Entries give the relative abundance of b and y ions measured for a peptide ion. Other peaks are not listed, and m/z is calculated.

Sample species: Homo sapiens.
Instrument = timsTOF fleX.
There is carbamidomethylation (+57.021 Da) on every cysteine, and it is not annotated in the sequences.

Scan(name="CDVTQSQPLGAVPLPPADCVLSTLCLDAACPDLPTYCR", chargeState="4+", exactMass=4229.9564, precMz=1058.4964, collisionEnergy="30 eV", peaks=[
    (375.1333,627,"b3"),
    (498.2129,999,"y3"),
    (691.2715,476,"b6"),
    (696.3134,616,"y5"),
    (819.3301,314,"b7"),
    (1021.4772,952,"y8"),
    (1063.4894,941,"y18++"),
    (1181.5078,767,"y9"),
    (1252.5449,592,"y10"),
    (1256.5940,383,"b12"),
    (1383.1238,697,"y24++"),
    (1466.7308,662,"b14"),
    (1488.1921,523,"y26++"),
    (1601.7556,372,"y29++")
])

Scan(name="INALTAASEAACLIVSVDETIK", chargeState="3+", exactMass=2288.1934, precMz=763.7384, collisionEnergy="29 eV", peaks=[
    (299.1714,466,"b3"),
    (361.2445,225,"y3"),
    (412.2554,308,"b4"),
    (445.7451,368,"y8++"),
    (490.2871,511,"y4"),
    (513.3031,481,"b5"),
    (558.8292,451,"y10++"),
    (584.3402,240,"b6"),
    (605.3141,879,"y5"),
    (655.3774,841,"b7"),
    (674.3630,481,"y12++"),
    (704.3825,548,"y6"),
    (709.8816,526,"y13++"),
    (791.4146,999,"y7"),
    (817.9189,616,"y15++"),
    (853.4375,676,"y16++"),
    (871.4520,451,"b9"),
    (888.9561,473,"y17++"),
    (890.4829,616,"y8"),
    (939.4799,511,"y18++"),
    (942.4891,315,"b10"),
    (1003.5670,225,"y9"),
    (1013.5262,360,"b11"),
    (1031.5404,766,"y20++"),
    (1116.6511,75,"y10"),
    (1173.5569,353,"b12"),
    (1276.6818,278,"y11"),
    (1286.6409,473,"b13"),
    (1347.7189,428,"y12"),
    (1399.7250,75,"b14")
])

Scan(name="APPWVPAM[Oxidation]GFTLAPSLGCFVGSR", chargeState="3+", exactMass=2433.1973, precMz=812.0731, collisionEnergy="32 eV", peaks=[
    (452.2292,274,"b4"),
    (540.2687,999,"y10++"),
    (551.2977,295,"b5"),
    (565.3093,172,"y5"),
    (719.3875,262,"b7"),
    (725.3399,188,"y6"),
    (756.3874,397,"y14++"),
    (782.3614,307,"y7"),
    (866.4229,221,"b8"),
    (895.4454,352,"y8"),
    (923.4444,242,"b9"),
    (942.4608,348,"y18++"),
    (982.4775,127,"y9"),
    (1070.5128,209,"b10"),
    (1079.5303,176,"y10"),
    (1150.5674,156,"y11"),
    (1171.5604,299,"b11"),
    (1284.6445,254,"b12"),
    (1355.6816,233,"b13")
])